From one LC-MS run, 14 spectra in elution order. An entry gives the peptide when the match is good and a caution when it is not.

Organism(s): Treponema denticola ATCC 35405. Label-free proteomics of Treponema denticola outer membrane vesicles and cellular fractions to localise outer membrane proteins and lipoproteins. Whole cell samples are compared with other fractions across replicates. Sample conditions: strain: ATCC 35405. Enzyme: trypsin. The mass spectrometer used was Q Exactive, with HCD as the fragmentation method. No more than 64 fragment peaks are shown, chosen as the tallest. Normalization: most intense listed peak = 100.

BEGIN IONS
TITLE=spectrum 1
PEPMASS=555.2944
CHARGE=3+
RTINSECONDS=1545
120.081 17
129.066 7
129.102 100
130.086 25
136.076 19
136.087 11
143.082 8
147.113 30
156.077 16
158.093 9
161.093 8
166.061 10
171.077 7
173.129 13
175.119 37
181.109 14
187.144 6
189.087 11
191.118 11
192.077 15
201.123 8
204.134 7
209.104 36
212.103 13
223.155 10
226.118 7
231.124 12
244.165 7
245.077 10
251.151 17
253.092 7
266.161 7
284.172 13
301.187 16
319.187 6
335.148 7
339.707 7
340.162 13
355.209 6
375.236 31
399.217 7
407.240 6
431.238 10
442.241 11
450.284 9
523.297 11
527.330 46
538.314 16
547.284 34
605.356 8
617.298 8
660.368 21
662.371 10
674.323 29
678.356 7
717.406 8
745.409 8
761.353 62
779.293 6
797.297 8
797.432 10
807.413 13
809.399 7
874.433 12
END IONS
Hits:
#1 AKHLPNQLSGGEQQR isolated at M+1 (confidence 95%)
Labelled peaks: 761.353: y7, 175.119: y1, 674.323: y6, 874.433: y8, 431.238: y3, 450.284: b4, 158.093: y1-NH3, 617.298: y5, 319.187: b3-H2O

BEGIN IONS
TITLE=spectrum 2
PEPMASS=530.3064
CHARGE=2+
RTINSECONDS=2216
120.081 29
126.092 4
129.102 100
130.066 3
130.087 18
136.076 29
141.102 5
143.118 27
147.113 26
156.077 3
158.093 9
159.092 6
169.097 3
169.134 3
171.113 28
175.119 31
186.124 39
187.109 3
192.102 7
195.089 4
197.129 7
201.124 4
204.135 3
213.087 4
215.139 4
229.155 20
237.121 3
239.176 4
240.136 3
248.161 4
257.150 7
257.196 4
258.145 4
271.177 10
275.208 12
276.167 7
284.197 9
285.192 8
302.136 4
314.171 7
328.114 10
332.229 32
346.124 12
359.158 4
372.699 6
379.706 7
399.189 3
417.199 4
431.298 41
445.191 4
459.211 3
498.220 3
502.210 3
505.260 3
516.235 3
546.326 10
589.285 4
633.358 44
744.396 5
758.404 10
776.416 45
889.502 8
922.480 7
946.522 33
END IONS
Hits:
#1 LGLE[Methyl]SDVGKK (confidence 90%)
Labelled peaks: 129.102: y1-H2O, 776.416: y7, 633.358: y6, 431.298: y4, 186.124: internal GK, 946.522: y9, 332.229: y3, 171.113: b2, 143.118: a2, 147.113: y1, 229.155: internal LE[Methyl]-CO, 130.087: y1-NH3, 275.208: y2, 346.124: internal E[Methyl]SD, 546.326: y5, 758.404: y7-H2O, 328.114: internal E[Methyl]SD-H2O, 284.197: b3, 889.502: y8, 285.192: internal VGK, 257.150: internal LE[Methyl], 379.706: y7-H2O²⁺, 314.171: internal GLE[Methyl], 302.136: internal SDV, 445.191: internal E[Methyl]SDV, 257.196: y2-H2O, 359.158: internal SDVG, 459.211: internal LE[Methyl]SD

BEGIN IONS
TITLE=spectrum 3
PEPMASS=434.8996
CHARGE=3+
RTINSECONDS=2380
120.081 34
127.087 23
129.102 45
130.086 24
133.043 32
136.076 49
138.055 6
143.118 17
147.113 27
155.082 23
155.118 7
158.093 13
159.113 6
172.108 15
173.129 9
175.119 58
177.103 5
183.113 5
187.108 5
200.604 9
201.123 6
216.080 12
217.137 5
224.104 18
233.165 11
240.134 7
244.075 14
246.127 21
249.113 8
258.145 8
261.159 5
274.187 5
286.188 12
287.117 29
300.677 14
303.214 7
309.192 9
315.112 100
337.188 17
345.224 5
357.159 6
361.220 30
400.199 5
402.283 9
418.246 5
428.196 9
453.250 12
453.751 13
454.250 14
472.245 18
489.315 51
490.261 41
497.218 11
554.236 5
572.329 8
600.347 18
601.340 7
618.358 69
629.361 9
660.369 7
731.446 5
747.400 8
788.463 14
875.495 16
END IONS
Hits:
#1 [Delta:H(2)C(2)]-AGC[Carbamidomethyl]LSGIESVRK (confidence 90%)
Labelled peaks: 315.112: b3, 618.358: y5, 489.315: y4, 129.102: y1-H2O, 133.043: immonium C(cam), 287.117: a3, 147.113: y1, 130.086: y1-NH3, 155.082: b2, 127.087: a2, 600.347: y5-H2O, 875.495: y8, 300.677: y5-H2O²⁺, 788.463: y7, 286.188: y2-NH3, 497.218: b5-H2O, 428.196: b4, 402.283: y3, 173.129: internal LS-CO, 258.145: internal LSG, 240.134: internal LSG-H2O, 303.214: y2, 159.113: internal SV-CO, 201.123: internal LS, 731.446: y6, 183.113: internal LS-H2O, 400.199: a4, 187.108: internal SV, 554.236: b6-H2O

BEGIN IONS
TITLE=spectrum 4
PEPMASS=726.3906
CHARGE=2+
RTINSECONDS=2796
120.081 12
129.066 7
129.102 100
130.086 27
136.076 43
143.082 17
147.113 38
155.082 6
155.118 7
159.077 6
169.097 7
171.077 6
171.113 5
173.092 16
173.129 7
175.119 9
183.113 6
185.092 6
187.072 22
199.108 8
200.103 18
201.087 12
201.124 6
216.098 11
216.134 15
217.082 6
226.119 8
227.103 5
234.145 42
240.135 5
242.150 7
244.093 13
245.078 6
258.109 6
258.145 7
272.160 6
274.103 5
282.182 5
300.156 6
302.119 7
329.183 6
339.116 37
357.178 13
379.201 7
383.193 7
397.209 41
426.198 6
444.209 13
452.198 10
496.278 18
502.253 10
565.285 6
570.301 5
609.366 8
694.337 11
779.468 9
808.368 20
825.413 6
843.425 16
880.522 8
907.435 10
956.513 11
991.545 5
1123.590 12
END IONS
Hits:
#1 [Delta:H(2)C(2)]-SSKDQTGLLVYSK (confidence 85%)
Labelled peaks: 129.102: y1-H2O, 136.076: immonium Y, 234.145: y2, 397.209: y3, 147.113: y1, 130.086: y1-NH3, 496.278: y4, 173.092: a2, 843.425: b8, 216.134: y2-H2O, 244.093: internal DQ, 444.209: b4, 201.087: b2, 216.098: internal DQ-CO, 956.513: b9, 779.468: y7, 609.366: y5, 880.522: y8, 379.201: y3-H2O, 272.160: internal TGL, 159.077: internal TG, 426.198: b4-H2O, 329.183: b3, 825.413: b8-H2O, 991.545: y9-NH3, 171.113: internal GL

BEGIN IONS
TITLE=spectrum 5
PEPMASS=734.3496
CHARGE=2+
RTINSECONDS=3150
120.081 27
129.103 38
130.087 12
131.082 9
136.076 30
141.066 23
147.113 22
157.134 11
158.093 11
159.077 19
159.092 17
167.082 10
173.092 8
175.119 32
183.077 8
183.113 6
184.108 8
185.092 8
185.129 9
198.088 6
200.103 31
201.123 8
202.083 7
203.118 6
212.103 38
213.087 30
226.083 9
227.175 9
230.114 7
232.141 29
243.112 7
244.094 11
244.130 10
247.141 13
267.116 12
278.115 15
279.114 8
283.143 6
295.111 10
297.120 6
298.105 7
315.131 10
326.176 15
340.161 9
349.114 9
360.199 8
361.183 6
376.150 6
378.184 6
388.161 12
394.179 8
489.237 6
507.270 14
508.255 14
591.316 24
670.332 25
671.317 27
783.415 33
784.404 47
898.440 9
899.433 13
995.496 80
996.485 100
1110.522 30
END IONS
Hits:
#1 GTAQN[Deamidated]PDIYFQGR (confidence 95%)
#2 GTAQNPDIYFQ[Deamidated]GR (confidence 5%)
Labelled peaks for the first candidate: 995.496: y8, 212.103: b3-H2O, 783.415: y6, 175.119: y1, 136.076: immonium Y, 1110.522: y9, 232.141: y2, 120.081: immonium F, 670.332: y5, 141.066: b2-H2O, 159.077: b2, 507.270: y4, 158.093: y1-NH3, 315.131: internal AQN[Deamidated], 898.440: y7, 131.082: a2, 340.161: b4-H2O, 360.199: y3, 230.114: b3, 489.237: internal PDIY

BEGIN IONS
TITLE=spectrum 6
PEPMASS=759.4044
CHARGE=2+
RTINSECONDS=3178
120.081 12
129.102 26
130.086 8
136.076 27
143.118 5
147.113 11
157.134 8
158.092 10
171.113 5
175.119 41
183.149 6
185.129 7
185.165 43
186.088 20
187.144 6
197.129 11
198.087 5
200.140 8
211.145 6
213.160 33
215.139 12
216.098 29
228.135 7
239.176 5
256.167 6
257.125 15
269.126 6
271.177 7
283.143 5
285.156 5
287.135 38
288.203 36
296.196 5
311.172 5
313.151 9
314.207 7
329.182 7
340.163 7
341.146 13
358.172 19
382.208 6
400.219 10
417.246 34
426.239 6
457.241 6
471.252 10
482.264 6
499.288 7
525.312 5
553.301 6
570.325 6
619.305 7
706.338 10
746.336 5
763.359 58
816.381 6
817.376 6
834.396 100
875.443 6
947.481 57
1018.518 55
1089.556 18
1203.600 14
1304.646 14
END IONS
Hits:
#1 VLTNAAIAGSSDELR isolated at M+1 (confidence 99%)
Labelled peaks: 834.396: y8, 763.359: y7, 947.481: y9, 1018.518: y10, 185.165: a2, 175.119: y1, 287.135: internal TNA, 288.203: y2, 417.246: y3, 213.160: b2, 216.098: internal TN, 186.088: internal NA, 358.172: internal TNAA, 1089.556: y11, 257.125: internal NAA, 1304.646: y13, 1203.600: y12, 215.139: internal LT, 197.129: internal LT-H2O, 158.092: y1-NH3, 706.338: y6, 400.219: y3-NH3, 157.134: internal AI-CO, 271.177: y2-NH3, 499.288: b5, 329.182: internal LTN, 619.305: y5, 314.207: b3, 185.129: internal AI, 187.144: internal LT-CO, 553.301: b6-NH3, 482.264: b5-NH3, 256.167: internal AAI, 817.376: y8-NH3, 570.325: b6, 816.381: y8-H2O, 269.126: internal TNA-H2O, 198.087: internal TN-H2O, 311.172: internal LTN-H2O, 746.336: y7-NH3, 296.196: b3-H2O

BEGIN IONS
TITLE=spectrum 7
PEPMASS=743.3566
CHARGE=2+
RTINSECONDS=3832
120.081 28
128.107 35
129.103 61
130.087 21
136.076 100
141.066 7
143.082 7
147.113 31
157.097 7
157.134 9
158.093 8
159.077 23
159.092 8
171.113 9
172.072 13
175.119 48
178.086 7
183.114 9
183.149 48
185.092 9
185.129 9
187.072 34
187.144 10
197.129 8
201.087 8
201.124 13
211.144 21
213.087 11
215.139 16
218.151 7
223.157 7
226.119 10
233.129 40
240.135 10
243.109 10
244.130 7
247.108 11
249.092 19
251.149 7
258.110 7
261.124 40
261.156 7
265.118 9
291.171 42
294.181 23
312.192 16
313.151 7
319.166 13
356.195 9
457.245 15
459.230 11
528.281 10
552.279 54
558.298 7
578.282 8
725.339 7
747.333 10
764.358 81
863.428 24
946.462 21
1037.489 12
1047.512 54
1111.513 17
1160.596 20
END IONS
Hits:
#1 YPITM[Oxidation]VPDTFER isolated at M+1 (confidence 90%)
Labelled peaks: 136.076: immonium Y, 764.358: y6, 1047.512: y9-CH4SO, 552.279: y4, 175.119: y1, 233.129: a2, 261.124: b2, 120.081: immonium F, 863.428: y7, 294.181: internal PIT-H2O, 946.462: y8-CH4SO, 1160.596: y10-CH4SO, 1111.513: y9, 312.192: internal PIT, 457.245: b4-H2O, 459.230: internal PITM[Oxidation], 747.333: y6-NH3, 356.195: b3-H2O, 158.093: y1-NH3, 558.298: b5-CH4SO

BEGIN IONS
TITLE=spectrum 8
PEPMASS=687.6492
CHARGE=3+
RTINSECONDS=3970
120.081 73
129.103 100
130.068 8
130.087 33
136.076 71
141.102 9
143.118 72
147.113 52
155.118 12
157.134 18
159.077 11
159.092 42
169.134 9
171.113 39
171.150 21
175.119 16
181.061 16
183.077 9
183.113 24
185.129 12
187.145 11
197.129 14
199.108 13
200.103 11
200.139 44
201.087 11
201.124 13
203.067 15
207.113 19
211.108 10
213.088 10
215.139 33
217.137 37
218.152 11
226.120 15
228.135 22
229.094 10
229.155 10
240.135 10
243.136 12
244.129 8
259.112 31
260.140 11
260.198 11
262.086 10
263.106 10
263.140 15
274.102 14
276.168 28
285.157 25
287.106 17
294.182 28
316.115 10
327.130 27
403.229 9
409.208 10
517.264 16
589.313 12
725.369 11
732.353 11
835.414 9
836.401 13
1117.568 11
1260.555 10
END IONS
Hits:
#1 GLNISDAEDYEQGMKDFK isolated at M+1 (confidence 90%)
Labelled peaks: 129.103: y1-H2O, 120.081: immonium F, 143.118: a2, 136.076: immonium Y, 147.113: y1, 171.113: b2, 130.087: y1-NH3, 294.182: y2, 285.157: b3, 274.102: internal SDA, 836.401: y7-NH3, 725.369: y6, 316.115: internal DAE, 409.208: y3, 1260.555: y10, 835.414: y7-H2O

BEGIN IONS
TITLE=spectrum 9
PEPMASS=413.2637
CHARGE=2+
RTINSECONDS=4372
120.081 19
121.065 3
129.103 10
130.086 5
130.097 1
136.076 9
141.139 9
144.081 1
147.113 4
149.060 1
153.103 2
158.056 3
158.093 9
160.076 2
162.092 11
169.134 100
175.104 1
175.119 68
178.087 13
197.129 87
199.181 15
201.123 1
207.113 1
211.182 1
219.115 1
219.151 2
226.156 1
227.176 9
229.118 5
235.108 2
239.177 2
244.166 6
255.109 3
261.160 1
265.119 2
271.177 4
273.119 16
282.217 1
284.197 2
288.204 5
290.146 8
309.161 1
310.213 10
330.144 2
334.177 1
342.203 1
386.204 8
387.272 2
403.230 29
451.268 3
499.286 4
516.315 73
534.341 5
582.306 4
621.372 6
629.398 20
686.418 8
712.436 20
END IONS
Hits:
#1 [Delta:H(2)C(2)]-IGIIIDR (confidence 45%)
#2 [Delta:H(2)C(2)]-IGILIDR (confidence 45%)
Labelled peaks for the first candidate: 169.134: a2, 197.129: b2, 516.315: y4, 175.119: y1, 403.230: y3, 629.398: y5, 273.119: y2-NH3, 199.181: internal II-CO, 310.213: b3, 158.093: y1-NH3, 227.176: internal II, 686.418: y6, 386.204: y3-NH3, 290.146: y2, 229.118: internal ID, 499.286: y4-NH3, 284.197: internal GII, 342.203: internal IID, 201.123: internal ID-CO, 282.217: a3

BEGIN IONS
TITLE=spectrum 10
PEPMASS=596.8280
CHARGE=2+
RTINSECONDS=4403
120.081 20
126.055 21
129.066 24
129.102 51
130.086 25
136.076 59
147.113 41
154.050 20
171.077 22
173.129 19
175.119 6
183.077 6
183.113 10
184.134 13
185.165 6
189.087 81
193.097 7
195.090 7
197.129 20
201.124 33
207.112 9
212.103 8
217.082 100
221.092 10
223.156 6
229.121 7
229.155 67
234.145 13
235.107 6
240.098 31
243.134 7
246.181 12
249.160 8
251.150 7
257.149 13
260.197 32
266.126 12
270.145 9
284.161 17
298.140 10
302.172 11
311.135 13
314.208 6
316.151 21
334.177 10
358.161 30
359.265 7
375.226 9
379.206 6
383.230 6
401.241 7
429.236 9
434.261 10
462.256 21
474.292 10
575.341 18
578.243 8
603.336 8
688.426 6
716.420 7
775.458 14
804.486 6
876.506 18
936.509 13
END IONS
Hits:
#1 SEVTSILSDIK isolated at M+1 (confidence 99%)
Labelled peaks: 217.082: b2, 189.087: a2, 129.102: y1-H2O, 147.113: y1, 260.197: y2, 130.086: y1-NH3, 316.151: b3, 462.256: y4, 876.506: y8, 575.341: y5, 284.161: internal TSI-H2O, 775.458: y7, 302.172: internal TSI, 298.140: b3-H2O, 429.236: internal ILSD, 375.226: y3, 401.241: internal VTSI, 314.208: internal SIL, 688.426: y6

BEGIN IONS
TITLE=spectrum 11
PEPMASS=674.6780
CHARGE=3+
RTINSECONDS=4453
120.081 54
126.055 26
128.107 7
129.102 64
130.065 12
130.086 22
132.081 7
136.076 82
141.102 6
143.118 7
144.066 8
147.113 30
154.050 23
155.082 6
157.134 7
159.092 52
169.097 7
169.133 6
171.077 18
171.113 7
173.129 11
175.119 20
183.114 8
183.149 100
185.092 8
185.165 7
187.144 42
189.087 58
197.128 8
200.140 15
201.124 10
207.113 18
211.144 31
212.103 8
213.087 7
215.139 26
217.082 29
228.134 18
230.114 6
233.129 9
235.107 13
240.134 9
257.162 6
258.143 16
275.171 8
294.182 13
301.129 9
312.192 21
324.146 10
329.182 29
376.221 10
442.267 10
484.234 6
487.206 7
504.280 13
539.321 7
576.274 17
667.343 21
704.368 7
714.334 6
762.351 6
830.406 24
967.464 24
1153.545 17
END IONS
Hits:
#1 SEPITINIWHYYGATQK isolated at M+1 (confidence 99%)
Labelled peaks: 136.076: immonium Y, 129.102: y1-H2O, 189.087: a2, 159.092: immonium W, 147.113: y1, 217.082: b2, 329.182: internal TIN, 830.406: y7, 967.464: y8, 130.086: y1-NH3, 312.192: internal PIT, 667.343: y6, 1153.545: y9, 258.143: y2-NH3, 504.280: y5, 294.182: internal PIT-H2O, 376.221: y3, 442.267: internal ITIN, 275.171: y2, 212.103: internal GAT-H2O, 539.321: internal PITIN, 257.162: y2-H2O, 230.114: internal GAT, 484.234: y8²⁺

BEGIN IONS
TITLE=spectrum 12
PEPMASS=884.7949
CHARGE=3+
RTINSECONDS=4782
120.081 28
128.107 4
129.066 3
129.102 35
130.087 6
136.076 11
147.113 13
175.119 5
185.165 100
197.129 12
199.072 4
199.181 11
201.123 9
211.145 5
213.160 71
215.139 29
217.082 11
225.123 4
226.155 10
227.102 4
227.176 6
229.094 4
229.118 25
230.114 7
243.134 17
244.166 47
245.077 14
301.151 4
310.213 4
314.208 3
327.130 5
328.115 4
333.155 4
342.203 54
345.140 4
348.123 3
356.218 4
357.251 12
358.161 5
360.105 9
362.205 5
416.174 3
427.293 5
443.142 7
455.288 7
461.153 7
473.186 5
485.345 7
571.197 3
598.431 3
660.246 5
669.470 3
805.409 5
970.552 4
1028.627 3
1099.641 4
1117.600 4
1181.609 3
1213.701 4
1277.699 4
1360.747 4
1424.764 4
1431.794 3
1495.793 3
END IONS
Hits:
#1 LVEIIDEDTQAFNAFM[Oxidation]EALKLPK isolated at M+1 (confidence 99%)
Labelled peaks: 185.165: a2, 213.160: b2, 342.203: b3, 244.166: y2, 129.102: y1-H2O, 215.139: internal EI-CO, 120.081: immonium F, 229.118: internal VE, 243.134: internal EI, 245.077: internal DE, 147.113: y1, 357.251: y3, 217.082: internal DT, 199.181: internal II-CO, 226.155: y2-H2O, 360.105: internal DED, 201.123: internal VE-CO, 461.153: internal DEDT, 485.345: y4, 455.288: b4, 230.114: internal TQ, 130.087: y1-NH3, 227.176: internal II, 211.145: internal LP, 473.186: internal IDED, 327.130: internal DTQ-H2O, 358.161: internal IDE, 427.293: a4, 345.140: internal DTQ, 1277.699: y11, 225.123: internal EI-H2O, 1213.701: y11-CH4SO, 333.155: internal AFN, 356.218: internal EII, 199.072: internal DT-H2O, 301.151: internal TQA, 1424.764: y12, 348.123: internal M[Oxidation]EA, 314.208: a3, 669.470: y6, 1431.794: y13-CH4SO, 598.431: y5, 1495.793: y13

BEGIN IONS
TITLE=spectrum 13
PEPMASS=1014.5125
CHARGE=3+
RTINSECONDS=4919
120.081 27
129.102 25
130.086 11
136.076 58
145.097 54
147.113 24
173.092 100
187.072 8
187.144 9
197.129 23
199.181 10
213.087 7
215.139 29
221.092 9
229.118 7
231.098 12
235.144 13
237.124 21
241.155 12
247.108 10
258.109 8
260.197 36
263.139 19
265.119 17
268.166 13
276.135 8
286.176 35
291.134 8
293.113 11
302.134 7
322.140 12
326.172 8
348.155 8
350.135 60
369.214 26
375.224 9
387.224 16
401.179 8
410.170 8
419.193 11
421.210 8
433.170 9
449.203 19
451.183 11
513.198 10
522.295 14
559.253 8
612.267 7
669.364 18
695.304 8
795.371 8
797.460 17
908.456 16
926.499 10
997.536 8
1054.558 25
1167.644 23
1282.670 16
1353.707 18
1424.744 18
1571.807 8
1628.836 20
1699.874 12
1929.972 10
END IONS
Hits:
#1 TALTYGEYVITEAGFAADLGAEKFFDIK isolated at M+1 (confidence 99%)
Labelled peaks: 173.092: b2, 350.135: internal YGE, 136.076: immonium Y, 145.097: a2, 260.197: y2, 286.176: b3, 215.139: internal LT, 120.081: immonium F, 369.214: b4-H2O, 1054.558: y9, 129.102: y1-H2O, 147.113: y1, 1167.644: y10, 197.129: internal LT-H2O, 237.124: internal TY-CO, 1628.836: y15, 263.139: internal YV, 449.203: internal GEYV, 1353.707: y12, 1424.744: y13, 669.364: y5, 265.119: internal TY, 797.460: y6, 387.224: b4, 1282.670: y11, 522.295: y4, 235.144: internal YV-CO, 268.166: b3-H2O, 1699.874: y16, 231.098: internal TE, 322.140: internal TYG, 293.113: internal EY, 130.086: y1-NH3, 451.183: internal TYGE, 926.499: y7, 1929.972: y18, 247.108: internal TY-H2O, 513.198: internal YGEY, 187.144: internal LT-CO, 221.092: internal YG, 375.224: y3, 410.170: internal FFD, 187.072: internal GE, 258.109: internal EAG, 276.135: internal AGF, 1571.807: y14, 997.536: y8, 302.134: internal TEA, 229.118: internal DL, 213.087: internal TE-H2O

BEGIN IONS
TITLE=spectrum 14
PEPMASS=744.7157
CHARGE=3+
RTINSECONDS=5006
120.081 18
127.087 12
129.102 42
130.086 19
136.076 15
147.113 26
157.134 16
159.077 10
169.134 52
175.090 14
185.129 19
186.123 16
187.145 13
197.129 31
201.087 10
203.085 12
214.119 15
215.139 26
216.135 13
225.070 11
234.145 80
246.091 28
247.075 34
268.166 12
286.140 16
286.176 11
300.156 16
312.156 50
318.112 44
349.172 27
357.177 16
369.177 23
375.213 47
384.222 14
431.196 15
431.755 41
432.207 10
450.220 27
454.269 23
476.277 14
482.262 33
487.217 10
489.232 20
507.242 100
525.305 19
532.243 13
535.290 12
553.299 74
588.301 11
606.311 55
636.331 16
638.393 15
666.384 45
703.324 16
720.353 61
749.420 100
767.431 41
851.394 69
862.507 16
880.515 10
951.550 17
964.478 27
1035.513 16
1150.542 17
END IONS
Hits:
#1 PVDGLALTLAMDALMNVGTDSK (confidence 99%)
Labelled peaks: 749.420: b8-H2O, 507.242: y5, 234.145: y2, 553.299: b6, 851.394: y8, 720.353: y7, 606.311: y6, 169.134: a2, 312.156: b3, 666.384: b7, 318.112: internal AMD, 129.102: y1-H2O, 767.431: b8, 247.075: internal MD, 482.262: b5, 197.129: b2, 246.091: internal MN, 964.478: y9, 450.220: y4, 349.172: y3, 147.113: y1, 215.139: internal LT, 454.269: a5, 369.177: b4, 489.232: y5-H2O, 130.086: y1-NH3, 185.129: internal LA, 525.305: a6, 1150.542: y11, 951.550: b10, 186.123: internal NV-CO, 1035.513: y10, 862.507: b9-H2O, 157.134: internal LA-CO, 286.140: internal DGL, 300.156: internal DAL, 703.324: y7-NH3, 357.177: internal DGLA, 431.196: internal LAMD, 214.119: internal NV, 175.090: y3²⁺, 216.135: y2-H2O, 187.145: internal LT-CO, 203.085: internal AM, 268.166: internal ALT-H2O, 535.290: b6-H2O, 286.176: internal ALT, 588.301: y6-H2O, 880.515: b9, 159.077: internal GT, 432.207: y4-H2O